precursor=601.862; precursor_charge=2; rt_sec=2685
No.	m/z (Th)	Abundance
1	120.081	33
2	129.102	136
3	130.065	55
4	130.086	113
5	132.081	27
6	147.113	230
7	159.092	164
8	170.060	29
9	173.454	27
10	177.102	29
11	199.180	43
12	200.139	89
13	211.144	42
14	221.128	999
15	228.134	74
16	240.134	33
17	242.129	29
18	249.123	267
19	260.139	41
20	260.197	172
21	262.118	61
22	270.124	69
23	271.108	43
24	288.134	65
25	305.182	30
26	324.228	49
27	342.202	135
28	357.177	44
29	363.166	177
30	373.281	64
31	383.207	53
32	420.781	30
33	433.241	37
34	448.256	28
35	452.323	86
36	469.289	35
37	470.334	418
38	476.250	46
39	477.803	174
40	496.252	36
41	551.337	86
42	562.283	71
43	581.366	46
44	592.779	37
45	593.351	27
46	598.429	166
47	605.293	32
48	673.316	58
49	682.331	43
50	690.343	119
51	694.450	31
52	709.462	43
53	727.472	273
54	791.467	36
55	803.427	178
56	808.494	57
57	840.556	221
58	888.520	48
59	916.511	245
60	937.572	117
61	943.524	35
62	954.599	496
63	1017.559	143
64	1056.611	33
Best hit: TFNLEKPLLK
Reliability: very high, 99%
Modified residues: none
Molecular formula: C57H95N13O15
Explained intensity: 70%
Cleavages seen: 9 of 9
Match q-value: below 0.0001
Protein: inorganic diphosphatase (ppa1, A0AA86ALF2)
Residues: 51-60
Organism: Sulfurospirillum multivorans
Matched peaks: {"y1": 147.113, "y2": 260.197, "y3": 373.281, "y4": 470.334, "y5": 598.429, "y6": 727.472, "y7": 840.556, "y7^2": 420.781, "y8": 954.599, "y8^2": 477.803, "y9^2": 551.337, "b2": 249.123, "b3": 363.166, "b4": 476.250, "b5": 605.293, "b8": 943.524, "b9": 1056.611, "y1-H2O": 129.102, "y1-NH3": 130.086, "y4-H2O": 452.323, "y6-H2O": 709.462, "y8-NH3": 937.572, "y8-NH3^2": 469.289, "a2": 221.128, "a4": 448.256, "prec-NH3^2": 593.351, "internal NL-CO": 200.139, "internal PL": 211.144, "internal NL": 228.134, "internal FN": 262.118, "internal PLL": 324.228, "internal NLE": 357.177, "immonium F": 120.081}

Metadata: Species listed for the study: Sulfurospirillum multivorans and Sulfurospirillum cavolei NBRC 109482. Sample conditions: material: cells; extract: crude extract, short SDS gel cleanup. Proteins were subjected to digestion with trypsin. The fragmentation method was HCD, and the measurements were made on Orbitrap Fusion.